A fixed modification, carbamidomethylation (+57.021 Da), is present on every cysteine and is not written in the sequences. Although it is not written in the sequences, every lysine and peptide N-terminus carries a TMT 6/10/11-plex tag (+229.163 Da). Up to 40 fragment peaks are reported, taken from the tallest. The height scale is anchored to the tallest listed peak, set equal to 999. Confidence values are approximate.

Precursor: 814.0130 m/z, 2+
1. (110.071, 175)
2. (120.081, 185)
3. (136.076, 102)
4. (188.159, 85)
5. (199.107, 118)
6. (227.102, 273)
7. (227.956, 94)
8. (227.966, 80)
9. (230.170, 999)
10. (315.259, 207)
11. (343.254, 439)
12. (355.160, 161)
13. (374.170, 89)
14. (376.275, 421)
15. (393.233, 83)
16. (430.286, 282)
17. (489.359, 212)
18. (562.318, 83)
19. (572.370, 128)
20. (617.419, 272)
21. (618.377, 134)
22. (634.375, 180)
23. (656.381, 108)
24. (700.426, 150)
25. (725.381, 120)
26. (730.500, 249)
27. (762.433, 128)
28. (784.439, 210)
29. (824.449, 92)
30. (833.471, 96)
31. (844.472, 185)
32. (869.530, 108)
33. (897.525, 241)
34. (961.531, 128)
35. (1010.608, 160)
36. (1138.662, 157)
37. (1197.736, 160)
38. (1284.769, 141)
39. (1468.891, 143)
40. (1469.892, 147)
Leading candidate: LSPEQLIQIK
Assignment confidence: 99%
Calculated monoisotopic mass: 1626.0122 Da; Matched intensity: 68%; Backbone bonds with an ion: 8 of 9; Organism: Drosophila melanogaster; Measured neutral mass: 1626.011 Da
Fragment assignments: PE-28 internal = 199.107 | PE internal = 227.102 | tag ion = 230.170 | a1 = 315.259 | b1 = 343.254 | PEQ internal = 355.160 | y1 = 376.275 | b2 = 430.286 | y2 = 489.359 | y3 = 617.419 | y9-17(2+) = 634.375 | b4 = 656.381 | y4 = 730.500 | b5 = 784.439 | a6 = 869.530 | b6 = 897.525 | b7 = 1010.608 | b8 = 1138.662 | y8 = 1197.736 | y9 = 1284.769

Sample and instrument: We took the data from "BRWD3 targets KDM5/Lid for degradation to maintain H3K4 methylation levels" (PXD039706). The analysed material came from Drosophila melanogaster. Recorded for this sample: material: embryos; time: 18-24 h after egg laying; extract: anti-HA immunoprecipitation; mixed conditions: BRWD3-HA IP and Oregon-R control IP, 3 replicates each. Peptides were generated by digestion with trypsin. MS/MS on Orbitrap Fusion, fragmentation by HCD.